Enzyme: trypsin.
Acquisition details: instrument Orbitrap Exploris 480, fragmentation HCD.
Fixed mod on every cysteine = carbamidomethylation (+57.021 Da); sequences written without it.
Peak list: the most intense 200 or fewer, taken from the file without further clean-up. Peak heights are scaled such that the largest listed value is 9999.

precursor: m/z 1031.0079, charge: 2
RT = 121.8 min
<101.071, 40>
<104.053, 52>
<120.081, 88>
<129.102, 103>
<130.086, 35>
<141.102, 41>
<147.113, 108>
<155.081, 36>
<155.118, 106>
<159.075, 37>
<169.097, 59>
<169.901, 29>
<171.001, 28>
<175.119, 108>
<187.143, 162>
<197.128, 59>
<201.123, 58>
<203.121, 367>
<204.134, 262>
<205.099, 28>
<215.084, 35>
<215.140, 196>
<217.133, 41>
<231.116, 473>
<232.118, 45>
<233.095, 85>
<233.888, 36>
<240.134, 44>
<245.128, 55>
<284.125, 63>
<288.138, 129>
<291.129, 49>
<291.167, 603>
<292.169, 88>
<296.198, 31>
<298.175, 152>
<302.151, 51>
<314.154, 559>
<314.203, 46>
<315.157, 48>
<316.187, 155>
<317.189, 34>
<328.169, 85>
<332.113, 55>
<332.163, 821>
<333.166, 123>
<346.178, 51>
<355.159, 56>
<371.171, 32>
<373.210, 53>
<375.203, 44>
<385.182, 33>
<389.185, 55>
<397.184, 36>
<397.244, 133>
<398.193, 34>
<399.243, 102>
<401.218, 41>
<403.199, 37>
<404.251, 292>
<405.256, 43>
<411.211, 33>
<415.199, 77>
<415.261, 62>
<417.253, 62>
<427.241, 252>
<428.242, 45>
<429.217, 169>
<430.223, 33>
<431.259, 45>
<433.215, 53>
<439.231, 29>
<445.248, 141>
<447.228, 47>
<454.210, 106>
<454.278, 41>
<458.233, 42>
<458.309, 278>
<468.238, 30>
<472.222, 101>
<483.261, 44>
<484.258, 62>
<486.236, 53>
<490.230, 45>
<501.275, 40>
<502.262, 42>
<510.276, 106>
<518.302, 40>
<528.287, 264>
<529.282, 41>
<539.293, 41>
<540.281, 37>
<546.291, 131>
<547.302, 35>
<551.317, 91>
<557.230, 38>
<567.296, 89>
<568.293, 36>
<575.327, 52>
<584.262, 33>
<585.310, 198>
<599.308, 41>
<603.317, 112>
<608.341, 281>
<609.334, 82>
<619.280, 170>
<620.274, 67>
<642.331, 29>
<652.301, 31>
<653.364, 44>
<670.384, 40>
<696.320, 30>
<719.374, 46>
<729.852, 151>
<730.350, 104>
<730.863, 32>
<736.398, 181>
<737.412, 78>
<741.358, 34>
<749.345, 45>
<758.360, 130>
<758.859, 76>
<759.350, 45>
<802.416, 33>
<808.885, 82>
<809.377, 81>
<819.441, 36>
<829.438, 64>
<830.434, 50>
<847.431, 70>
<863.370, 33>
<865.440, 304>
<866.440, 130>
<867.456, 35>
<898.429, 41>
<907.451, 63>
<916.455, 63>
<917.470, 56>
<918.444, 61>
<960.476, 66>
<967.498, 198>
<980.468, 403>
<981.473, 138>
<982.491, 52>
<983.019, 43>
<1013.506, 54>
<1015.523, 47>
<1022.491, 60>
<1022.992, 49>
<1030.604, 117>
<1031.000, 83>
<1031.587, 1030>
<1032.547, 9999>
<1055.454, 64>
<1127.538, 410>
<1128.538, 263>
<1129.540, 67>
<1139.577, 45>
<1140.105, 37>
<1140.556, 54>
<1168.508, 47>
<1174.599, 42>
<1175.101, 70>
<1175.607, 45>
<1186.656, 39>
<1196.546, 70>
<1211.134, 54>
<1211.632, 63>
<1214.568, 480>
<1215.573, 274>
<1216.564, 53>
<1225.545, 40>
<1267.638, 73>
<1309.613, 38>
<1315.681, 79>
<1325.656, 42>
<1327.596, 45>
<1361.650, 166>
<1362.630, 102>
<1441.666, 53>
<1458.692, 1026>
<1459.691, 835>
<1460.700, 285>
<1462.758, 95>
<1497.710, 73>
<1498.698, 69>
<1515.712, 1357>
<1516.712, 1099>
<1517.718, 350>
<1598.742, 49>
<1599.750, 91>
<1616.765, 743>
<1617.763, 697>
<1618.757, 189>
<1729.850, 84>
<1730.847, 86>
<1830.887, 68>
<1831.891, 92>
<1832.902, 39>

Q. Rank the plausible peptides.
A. {"VMTLTGPFSFDEQGFLSGK": "99%"}

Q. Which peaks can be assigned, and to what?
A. [(101.071, "Q immonium"), (104.053, "M immonium"), (120.081, "F immonium"), (129.102, "y1-H2O"), (130.086, "y1-NH3"), (147.113, "y1"), (155.081, "internal GP"), (159.075, "internal TG"), (187.143, "internal TL-CO"), (197.128, "internal TL-H2O"), (201.123, "internal LS"), (203.121, "a2"), (204.134, "y2"), (205.099, "internal GF"), (215.084, "internal MT-H2O"), (215.140, "internal TL"), (217.133, "internal PF-CO"), (231.116, "b2"), (232.118, "b2 iso1"), (233.095, "internal MT"), (245.128, "internal PF"), (291.167, "y3"), (292.169, "y3 iso1"), (298.175, "internal TLT-H2O"), (302.151, "internal GPF"), (314.154, "b3-H2O"), (315.157, "b3-H2O iso1"), (316.187, "internal TLT"), (317.189, "internal TLT iso1"), (328.169, "internal MTL-H2O"), (332.163, "b3"), (333.166, "b3 iso1"), (346.178, "internal MTL"), (373.210, "internal TLTG"), (389.185, "internal GPFS"), (403.199, "internal TGPF"), (404.251, "y4"), (405.256, "y4 iso1"), (417.253, "a4"), (427.241, "b4-H2O"), (428.242, "b4-H2O iso1"), (445.248, "b4"), (447.228, "internal MTLT"), (518.302, "a5"), (528.287, "b5-H2O"), (546.291, "b5"), (551.317, "y5"), (575.327, "a6"), (585.310, "b6-H2O"), (603.317, "b6"), (608.341, "y6"), (719.374, "y7-NH3"), (729.852, "y13++"), (730.350, "y13++ iso1"), (736.398, "y7"), (758.360, "y14++"), (758.859, "y14++ iso1"), (808.885, "y15++"), (819.441, "a8"), (847.431, "b8"), (865.440, "y8"), (866.440, "y8 iso1"), (916.455, "b9-H2O"), (980.468, "y9"), (981.473, "y9 iso1"), (1022.491, "prec-NH3++"), (1022.992, "prec-NH3++ iso1"), (1031.000, "prec++"), (1127.538, "y10"), (1128.538, "y10 iso1"), (1129.540, "y10 iso2"), (1214.568, "y11"), (1215.573, "y11 iso1"), (1361.650, "y12"), (1441.666, "y13-NH3"), (1458.692, "y13"), (1459.691, "y13 iso1"), (1460.700, "y13 iso2"), (1497.710, "y14-H2O"), (1515.712, "y14"), (1516.712, "y14 iso1"), (1517.718, "y14 iso2"), (1598.742, "y15-H2O"), (1599.750, "y15-NH3"), (1616.765, "y15"), (1617.763, "y15 iso1"), (1618.757, "y15 iso2"), (1729.850, "y16"), (1730.847, "y16 iso1"), (1830.887, "y17"), (1831.891, "y17 iso1"), (1832.902, "y17 iso2")]
Apparently also in the isolation window: APADAMLAAAQDGGLAFADAGRQDFILGNIK [z=3] - b2 169.097, b3 240.134, b4 355.159, y4 431.259, b8 741.358